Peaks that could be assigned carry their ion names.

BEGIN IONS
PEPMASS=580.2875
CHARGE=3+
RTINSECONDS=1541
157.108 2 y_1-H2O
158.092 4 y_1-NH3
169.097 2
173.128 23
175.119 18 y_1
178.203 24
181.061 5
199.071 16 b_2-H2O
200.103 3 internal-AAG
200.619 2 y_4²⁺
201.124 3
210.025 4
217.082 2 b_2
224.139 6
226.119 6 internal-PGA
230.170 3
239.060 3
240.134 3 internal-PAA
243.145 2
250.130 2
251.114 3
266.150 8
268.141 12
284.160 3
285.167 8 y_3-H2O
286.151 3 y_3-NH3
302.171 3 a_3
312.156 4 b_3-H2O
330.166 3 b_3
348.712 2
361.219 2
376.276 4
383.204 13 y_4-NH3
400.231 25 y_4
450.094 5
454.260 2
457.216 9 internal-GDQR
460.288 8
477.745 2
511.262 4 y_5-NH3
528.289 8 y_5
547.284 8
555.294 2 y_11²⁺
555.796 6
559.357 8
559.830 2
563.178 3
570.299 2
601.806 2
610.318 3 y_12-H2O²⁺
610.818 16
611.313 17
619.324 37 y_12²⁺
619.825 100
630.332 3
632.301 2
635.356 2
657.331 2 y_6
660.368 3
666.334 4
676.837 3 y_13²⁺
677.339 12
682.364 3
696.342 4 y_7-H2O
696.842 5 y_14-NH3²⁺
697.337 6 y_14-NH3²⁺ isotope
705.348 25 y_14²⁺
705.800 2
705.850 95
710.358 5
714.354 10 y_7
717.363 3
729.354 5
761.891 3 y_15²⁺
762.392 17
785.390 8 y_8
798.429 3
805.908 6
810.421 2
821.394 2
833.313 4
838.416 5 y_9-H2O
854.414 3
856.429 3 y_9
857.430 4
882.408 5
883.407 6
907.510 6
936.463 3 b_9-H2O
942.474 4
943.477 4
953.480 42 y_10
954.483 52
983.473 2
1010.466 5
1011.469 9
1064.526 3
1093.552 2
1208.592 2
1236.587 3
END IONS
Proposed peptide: (ac)-SSLGDQRPAAGEQPGAR
Assignment confidence: 99%
Share of listed intensity explained: 34% | From protein: Cytochrome P450 2U1 (Cyp2u1, Q9CX98) | Location: 2-18 | Taxon: Mus musculus | Observed mass: 1737.841 Da | Order taken from the database: S1-S2, P14-A16
Probably co-isolated: (tmt)-SPSESPQHIAATER, 3+, precursor 580.30. Ions: y_5 (547.284); b_4 (630.332); y_6 (660.368); b_5 (717.363); b_7 (942.474)

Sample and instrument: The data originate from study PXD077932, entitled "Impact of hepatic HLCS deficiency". Organism: Mus musculus. Conditions of this sample: run type: fraction series; material: liver; genotype: Hlcs floxed; time: 24 h fasted; tmt mix: eGFP-injected control and iCre-injected Hlcs liver knockout; fraction: 6. Cleaved with trypsin. The measurements used Orbitrap Fusion Lumos as the mass spectrometer and HCD for fragmentation.